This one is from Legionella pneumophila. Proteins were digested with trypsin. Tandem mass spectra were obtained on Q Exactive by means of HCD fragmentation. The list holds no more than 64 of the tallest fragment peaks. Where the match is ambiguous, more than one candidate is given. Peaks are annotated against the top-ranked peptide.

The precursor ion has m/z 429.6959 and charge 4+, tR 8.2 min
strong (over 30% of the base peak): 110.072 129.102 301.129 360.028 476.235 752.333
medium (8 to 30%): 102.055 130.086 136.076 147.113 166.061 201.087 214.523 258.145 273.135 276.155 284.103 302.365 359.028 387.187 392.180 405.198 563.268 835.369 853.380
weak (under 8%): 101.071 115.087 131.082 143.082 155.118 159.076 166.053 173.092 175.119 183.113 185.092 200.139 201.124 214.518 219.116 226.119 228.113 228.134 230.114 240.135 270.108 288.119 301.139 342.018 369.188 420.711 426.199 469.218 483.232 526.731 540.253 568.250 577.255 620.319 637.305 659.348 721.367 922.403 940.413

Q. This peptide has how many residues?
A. Residue count: 15.

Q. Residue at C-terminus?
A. Lysine (K).

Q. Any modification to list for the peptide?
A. No reportable modification.

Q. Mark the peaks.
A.
  147.113 y1
  276.155 y2
  405.198 y3
  476.235 y4
  563.268 y5
  301.129 b2
  392.180 b6++
  469.218 b8++
  526.731 b9++
  577.255 b10++
  129.102 y1-H2O
  130.086 y1-NH3
  258.145 y2-H2O
  387.187 y3-H2O
  568.250 b10-H2O++
  273.135 a2
  131.082 internal SA-CO
  159.076 internal SA
  173.092 internal AE-CO
  201.087 internal AE
  270.108 internal PGD
  288.119 internal SAE
  369.188 internal PDR
  483.232 internal PDRN
  637.305 internal PDRNPG
  102.055 Imm-E
  110.072 Imm-H
  136.076 Imm-Y

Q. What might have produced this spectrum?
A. YHPDRNPGDTSAEEK (99%)

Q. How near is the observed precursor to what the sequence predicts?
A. A theoretical m/z of 429.6959 puts the error at -0.1 ppm.

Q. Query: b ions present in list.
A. b2, b6, b8, b9 and b10.

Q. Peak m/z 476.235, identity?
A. Identity of m/z 476.235: y4 - the last 4 residues (AEEK), charge 1+.